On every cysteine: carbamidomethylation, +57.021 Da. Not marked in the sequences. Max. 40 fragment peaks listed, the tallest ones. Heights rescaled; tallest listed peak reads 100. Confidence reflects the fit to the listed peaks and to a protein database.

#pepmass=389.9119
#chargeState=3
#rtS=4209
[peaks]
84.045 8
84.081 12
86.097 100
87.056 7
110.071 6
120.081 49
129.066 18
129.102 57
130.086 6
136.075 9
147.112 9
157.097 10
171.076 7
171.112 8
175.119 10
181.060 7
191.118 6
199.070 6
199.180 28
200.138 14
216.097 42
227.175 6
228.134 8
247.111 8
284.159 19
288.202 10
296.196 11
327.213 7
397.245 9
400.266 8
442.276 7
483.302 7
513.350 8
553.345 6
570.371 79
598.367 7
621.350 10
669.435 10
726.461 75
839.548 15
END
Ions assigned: imm. K-NH3 84.081 | imm. L/I 86.097 | imm. N 87.056 | y1-H2O+ 129.102 | y1-NH3+ 130.086 | y1+ 147.112 | internal-GV 157.097 | internal-IG 171.112 | b2-NH3+ 199.070 | internal-II-CO 199.180 | internal-NI-CO 200.138 | b2+ 216.097 | internal-II 227.175 | internal-NI 228.134 | internal-GIR 327.213 | y3+ 400.266 | y4+ 513.350 | y5-NH3+ 553.345 | y5+ 570.371 | y6+ 669.435 | y7+ 726.461 | y8+ 839.548
Call: TNIIGVGIRPK (99%)
Molecular formula: C52H94N16O14
Theoretical neutral mass: 1166.7135 Da
Precursor mass error: +0.3 ppm
Bonds covered: 8 of 10
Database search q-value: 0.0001
Protein match: 60S ribosomal protein L7a (PBANKA_1019400, A0A509AJI0)
Residues: 53-63
Neutral mass: 1166.714 Da
Stretches of unproven order: T1-N2, R9-P10

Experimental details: The sample was digested using trypsin. Acquisition was done on Q Exactive Plus.